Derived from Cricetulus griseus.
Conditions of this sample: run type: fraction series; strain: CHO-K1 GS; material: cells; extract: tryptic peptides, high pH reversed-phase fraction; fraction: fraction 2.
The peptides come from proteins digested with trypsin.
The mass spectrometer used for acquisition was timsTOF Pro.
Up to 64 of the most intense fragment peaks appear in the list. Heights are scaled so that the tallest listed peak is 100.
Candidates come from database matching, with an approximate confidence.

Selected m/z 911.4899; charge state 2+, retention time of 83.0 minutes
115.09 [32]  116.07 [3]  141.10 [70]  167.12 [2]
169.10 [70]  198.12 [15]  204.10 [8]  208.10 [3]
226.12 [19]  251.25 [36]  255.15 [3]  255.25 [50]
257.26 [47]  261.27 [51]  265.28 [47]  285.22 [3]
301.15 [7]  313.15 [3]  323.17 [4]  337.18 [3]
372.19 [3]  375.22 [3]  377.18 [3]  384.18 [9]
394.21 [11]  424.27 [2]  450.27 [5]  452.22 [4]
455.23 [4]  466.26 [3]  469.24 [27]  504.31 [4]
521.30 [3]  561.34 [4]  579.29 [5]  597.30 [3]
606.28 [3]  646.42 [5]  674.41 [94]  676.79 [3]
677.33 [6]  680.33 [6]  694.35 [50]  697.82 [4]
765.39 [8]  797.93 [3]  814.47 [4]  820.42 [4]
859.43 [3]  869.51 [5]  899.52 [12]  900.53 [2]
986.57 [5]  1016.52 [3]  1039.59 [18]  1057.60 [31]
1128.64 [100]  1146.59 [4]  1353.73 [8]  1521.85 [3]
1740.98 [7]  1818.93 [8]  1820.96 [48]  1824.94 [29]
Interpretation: [+304.2071]-AGAGLPQSAAPQPAPAN
Chance of being right: 99%
Modifications: a TMTpro tag on the N-terminus
Molecular formula: C73[13C]7H129N21[15N]2O25
Theoretical neutral mass: 1820.9706 Da
Precursor error: -2.9 ppm
Bonds covered: 12 of 16
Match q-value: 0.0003
Protein: Interferon regulatory factor 2-binding protein 2 isoform X2 (Irf2bp2, A0A9J7FHM3)
Residues: 132-148
Measured neutral mass: 1820.965 Da
Termini: one end was not made by the enzyme
Interpreted peaks:
204.10	y2
301.15	y3
323.17	internal-PQP
372.19	y4
394.21	internal-APQP
452.22	y5-NH3
469.24	y5
504.31	b3
561.34	b4
597.30	y6
646.42	a5
674.41	b5
677.33	y7-NH3
694.35	y7
765.39	y8
899.52	b7
986.57	b8
1039.59	b9-H2O
1057.60	b9
1128.64	b10
1353.73	b12
1521.85	b14